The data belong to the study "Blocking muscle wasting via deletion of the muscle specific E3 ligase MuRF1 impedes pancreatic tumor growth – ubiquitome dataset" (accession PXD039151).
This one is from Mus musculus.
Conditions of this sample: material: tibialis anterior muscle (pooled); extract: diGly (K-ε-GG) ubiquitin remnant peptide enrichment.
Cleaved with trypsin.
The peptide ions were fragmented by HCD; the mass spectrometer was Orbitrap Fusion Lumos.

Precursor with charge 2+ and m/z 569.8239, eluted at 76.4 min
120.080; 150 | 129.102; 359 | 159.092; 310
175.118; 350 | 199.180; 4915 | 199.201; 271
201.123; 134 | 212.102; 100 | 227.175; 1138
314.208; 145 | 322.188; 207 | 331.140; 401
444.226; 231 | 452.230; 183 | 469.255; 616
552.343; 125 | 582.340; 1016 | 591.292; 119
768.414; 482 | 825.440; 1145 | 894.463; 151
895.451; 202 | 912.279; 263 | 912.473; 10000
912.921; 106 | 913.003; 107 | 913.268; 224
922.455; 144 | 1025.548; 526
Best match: LISGWLFFR
ID confidence: 99%
Mods: none | Calculated monoisotopic mass: 1137.6335 Da | Mass error: -0.2 ppm | Share of listed intensity explained: 92% | Bonds covered: 8 of 8 | Precursor neutral mass: 1137.633 Da | Cleavage: one end was not made by the enzyme
Peaks accounted for: [(912.473, "y7"), (199.180, "a2"), (825.440, "y6"), (227.175, "b2"), (582.340, "y4"), (469.255, "y3"), (1025.548, "y8"), (768.414, "y5"), (331.140, "internal-SGW"), (175.118, "y1"), (159.092, "Imm-W"), (444.226, "internal-ISGW"), (322.188, "y2"), (895.451, "y7-NH3"), (452.230, "y3-NH3"), (894.463, "y7-H2O"), (120.080, "Imm-F"), (314.208, "b3"), (201.123, "internal-IS")]